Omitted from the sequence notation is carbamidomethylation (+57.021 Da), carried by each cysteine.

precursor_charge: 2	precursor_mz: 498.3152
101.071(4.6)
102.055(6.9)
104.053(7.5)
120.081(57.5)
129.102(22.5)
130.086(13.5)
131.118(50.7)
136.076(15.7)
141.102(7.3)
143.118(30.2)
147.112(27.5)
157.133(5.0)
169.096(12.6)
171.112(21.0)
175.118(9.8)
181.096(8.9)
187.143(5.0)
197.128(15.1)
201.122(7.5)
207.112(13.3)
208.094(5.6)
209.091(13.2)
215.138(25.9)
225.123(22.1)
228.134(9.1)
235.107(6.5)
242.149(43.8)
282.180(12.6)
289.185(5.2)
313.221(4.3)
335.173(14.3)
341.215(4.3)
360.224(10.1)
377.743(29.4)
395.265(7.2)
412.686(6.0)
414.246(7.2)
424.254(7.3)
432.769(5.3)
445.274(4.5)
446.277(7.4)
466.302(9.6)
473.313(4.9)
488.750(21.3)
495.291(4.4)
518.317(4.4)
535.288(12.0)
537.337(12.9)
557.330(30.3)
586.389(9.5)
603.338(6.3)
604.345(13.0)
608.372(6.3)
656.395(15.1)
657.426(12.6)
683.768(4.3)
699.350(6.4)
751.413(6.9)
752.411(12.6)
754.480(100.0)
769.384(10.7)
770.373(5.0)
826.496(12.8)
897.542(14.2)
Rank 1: LQPALLAAAK 99%
Mods: none
Molecular formula: C46H82N12O12
Precursor error: -1.7 ppm
Explained intensity: 38%
Backbone bonds with an ion: 6 of 9
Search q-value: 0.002
Order not fixed by the main ion series: L1-Q2
Identified fragments: y1 +K 147.112, y3 +AA 289.185, y4 +A 360.224, y6 +LL 586.389, y7 +A 657.426, y8 +P 754.480, y8++ 377.743, b2 +LQ 242.149, y1-H2O 129.102, y1-NH3 130.086, y2-NH3 201.122, b2-NH3 225.123, internal-PAL 282.180, internal-PALL 395.265, internal-PALLA 466.302, internal-PALLAA 537.337, imm(Q) 101.071

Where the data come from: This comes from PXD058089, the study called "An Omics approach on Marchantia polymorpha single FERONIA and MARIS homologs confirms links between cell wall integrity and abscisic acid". The sample under study is from Marchantia polymorpha. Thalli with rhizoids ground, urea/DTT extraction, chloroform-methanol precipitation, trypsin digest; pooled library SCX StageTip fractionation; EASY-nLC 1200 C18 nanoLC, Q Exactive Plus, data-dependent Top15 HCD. The sample: run type: fraction series; material: thallus with rhizoids; pooled conditions: Tak-1, Tak-2, Mpfer-1, Mpmri-1; extract: strong cation exchange fractionation; fraction: SCX fraction 6. Protease for the digest: trypsin. Acquisition details: instrument Q Exactive Plus, fragmentation HCD.